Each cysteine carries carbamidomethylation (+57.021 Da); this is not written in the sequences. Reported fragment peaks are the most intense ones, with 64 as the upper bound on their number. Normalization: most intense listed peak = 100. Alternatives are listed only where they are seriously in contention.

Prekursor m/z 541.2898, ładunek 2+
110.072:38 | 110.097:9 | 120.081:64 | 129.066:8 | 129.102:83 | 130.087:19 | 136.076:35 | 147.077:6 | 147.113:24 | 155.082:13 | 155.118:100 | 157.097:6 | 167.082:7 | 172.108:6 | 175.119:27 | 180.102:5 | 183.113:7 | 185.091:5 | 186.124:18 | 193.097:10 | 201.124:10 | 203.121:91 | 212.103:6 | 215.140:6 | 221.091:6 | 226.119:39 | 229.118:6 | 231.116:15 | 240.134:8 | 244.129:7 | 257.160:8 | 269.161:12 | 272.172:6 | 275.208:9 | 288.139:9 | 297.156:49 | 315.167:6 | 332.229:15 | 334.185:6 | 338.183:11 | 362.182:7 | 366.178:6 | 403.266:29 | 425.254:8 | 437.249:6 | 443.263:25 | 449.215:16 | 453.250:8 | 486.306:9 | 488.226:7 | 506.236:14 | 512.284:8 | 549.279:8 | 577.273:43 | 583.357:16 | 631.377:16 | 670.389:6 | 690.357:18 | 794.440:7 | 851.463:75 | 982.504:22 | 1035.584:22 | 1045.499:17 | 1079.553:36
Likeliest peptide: VMGYIDAGKK
Certainty: high
Mods: none
Chemical formula: C48H80N12O14S
Monoisotopic mass: 1080.5638 Da
Precursor mass error: +1.2 ppm
Bond coverage: 8 of 9
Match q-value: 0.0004
Neutral mass: 1080.565 Da
Order taken from the database: I5-D6
Assigned peaks: y1-H2O (129.102), y1-NH3 (130.087), immonium Y (136.076), y1 (147.113), a2 (203.121), b2 (231.116), internal AGK (257.160), y2 (275.208), b3 (288.139), y3 (332.229), y4 (403.266), y6 (631.377), y7 (794.440), y8 (851.463), y9 (982.504)

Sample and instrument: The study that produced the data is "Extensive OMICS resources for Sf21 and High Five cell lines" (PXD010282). Species listed for the study: Spodoptera frugiperda and Trichoplusia ni. Sample details: strain: Sf21; material: cells; extract: tryptic peptides, high pH reversed-phase prefractionated; method: MaxQuant Andromeda peak list, HCD FTMS. Digested with trypsin. Processing: isotope clusters collapsed and converted to charge 1; other peaks left as measured.